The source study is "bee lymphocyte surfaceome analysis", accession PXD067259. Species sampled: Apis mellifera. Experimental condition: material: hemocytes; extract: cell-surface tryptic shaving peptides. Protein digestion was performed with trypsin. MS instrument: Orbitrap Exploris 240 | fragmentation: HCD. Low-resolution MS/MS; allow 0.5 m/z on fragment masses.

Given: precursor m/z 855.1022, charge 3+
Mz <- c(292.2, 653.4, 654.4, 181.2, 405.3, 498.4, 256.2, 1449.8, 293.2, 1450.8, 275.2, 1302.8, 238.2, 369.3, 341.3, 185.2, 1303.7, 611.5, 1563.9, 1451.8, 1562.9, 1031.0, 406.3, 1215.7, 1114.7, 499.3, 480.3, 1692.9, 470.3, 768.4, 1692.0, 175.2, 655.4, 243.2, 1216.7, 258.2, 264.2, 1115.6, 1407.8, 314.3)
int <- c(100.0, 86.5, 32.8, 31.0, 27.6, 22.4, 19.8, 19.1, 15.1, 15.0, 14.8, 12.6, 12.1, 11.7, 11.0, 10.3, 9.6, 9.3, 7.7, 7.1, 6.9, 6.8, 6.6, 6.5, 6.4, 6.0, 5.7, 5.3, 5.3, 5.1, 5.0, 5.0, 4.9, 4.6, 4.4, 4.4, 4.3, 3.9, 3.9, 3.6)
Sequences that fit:
1) YQIVPSALEIFSTSMKDPAFYR - 99%
Modified residues: none; Elemental formula: C119H179N27O34S; Precursor error: +0.7 ppm; Cleavages seen: 10 of 21; From protein: Hexamerin 70a (Hex70a, A0A8U0WQF3); Location: 399-420; Organism: Apis mellifera
Annotation:
y1	175.2
y3++	243.2
a2	264.2
b2-NH3	275.2
b2	292.2
b3	405.3
b3 isotope	406.3
y5	653.4
y5 isotope	654.4
y6	768.4
y10	1215.7
y10 isotope	1216.7
y11	1302.8
y11 isotope	1303.7
b13 or y12	1449.8
y13	1562.9
y13 isotope	1563.9
y14	1692.0
y14 isotope	1692.9